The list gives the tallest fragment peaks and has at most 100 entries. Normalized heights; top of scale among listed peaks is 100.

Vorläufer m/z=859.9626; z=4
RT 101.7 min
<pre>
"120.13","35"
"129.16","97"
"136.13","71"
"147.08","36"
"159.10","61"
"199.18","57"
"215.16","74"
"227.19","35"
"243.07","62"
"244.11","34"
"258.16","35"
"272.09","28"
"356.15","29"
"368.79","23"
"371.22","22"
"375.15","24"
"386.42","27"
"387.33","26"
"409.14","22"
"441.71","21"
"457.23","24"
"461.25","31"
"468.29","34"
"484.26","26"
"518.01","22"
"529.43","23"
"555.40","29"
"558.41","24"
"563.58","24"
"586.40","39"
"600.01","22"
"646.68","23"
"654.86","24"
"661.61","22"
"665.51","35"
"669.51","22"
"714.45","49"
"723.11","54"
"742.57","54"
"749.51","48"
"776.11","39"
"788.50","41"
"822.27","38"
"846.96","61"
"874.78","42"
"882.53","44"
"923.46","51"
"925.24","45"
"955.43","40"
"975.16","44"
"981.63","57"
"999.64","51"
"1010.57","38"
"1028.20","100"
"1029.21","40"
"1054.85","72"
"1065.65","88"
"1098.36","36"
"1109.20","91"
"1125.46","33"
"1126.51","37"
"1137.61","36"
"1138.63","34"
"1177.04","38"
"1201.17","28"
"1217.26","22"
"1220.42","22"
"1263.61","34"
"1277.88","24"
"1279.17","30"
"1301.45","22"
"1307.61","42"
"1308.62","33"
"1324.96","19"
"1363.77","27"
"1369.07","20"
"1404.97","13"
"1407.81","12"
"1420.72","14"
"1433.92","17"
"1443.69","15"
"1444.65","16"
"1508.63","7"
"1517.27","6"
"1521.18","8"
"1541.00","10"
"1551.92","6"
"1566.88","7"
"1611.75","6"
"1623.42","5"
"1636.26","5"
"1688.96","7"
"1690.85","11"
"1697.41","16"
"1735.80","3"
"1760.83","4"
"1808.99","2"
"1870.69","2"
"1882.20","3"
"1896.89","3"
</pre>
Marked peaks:
147.08 → y1 +K
518.01 → y5
882.53 → y8 +HLN
441.71 → y8^2+
1307.61 → y12
1420.72 → y13 +L
874.78 → y16^2+ +AEK
1054.85 → y19^2+ +DML
1028.20 → y28^3+
243.07 → b2 +LE
356.15 → b3 +L
955.43 → b8
665.51 → b12^2+
1444.65 → b13 +D
723.11 → b13^2+
788.50 → b14^2+ +M
1688.96 → b15 +L
1277.88 → b23^2+
1517.27 → b27^2+
215.16 → a2
1065.65 → b19^2+ or y29^3+
120.13 → Imm-F
1308.62 → y12 iso1
Best match: LELSENRIFGGLDMLAEKLPNLTHLNLSGNK - very high
PTMs: none
Chemical formula: C151H250N42O47S
Calculated monoisotopic mass: 3435.8184 Da
Intensity explained: 30%
Cleavages seen: 13 of 30
Source protein: Acidic leucine-rich nuclear phosphoprotein 32 family member B (ANP32B, Q92688)
Position in protein: 69-99
Organism: Homo sapiens
Observed mass: 3435.821 Da
Order taken from the database: L1-E2, S4-I8, F9-L12, A16-K18, P20-T23, H24-N26, S28-N30

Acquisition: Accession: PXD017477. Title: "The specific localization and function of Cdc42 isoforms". The origin of the sample is Homo sapiens. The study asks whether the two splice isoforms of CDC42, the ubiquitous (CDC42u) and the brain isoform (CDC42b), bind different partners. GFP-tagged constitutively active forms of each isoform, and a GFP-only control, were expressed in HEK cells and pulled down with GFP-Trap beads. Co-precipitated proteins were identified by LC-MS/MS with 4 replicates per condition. The peptides come from proteins digested with trypsin. Recorded with HCD fragmentation (instrument: Orbitrap Fusion). Fragment m/z values are accurate only to about 0.5.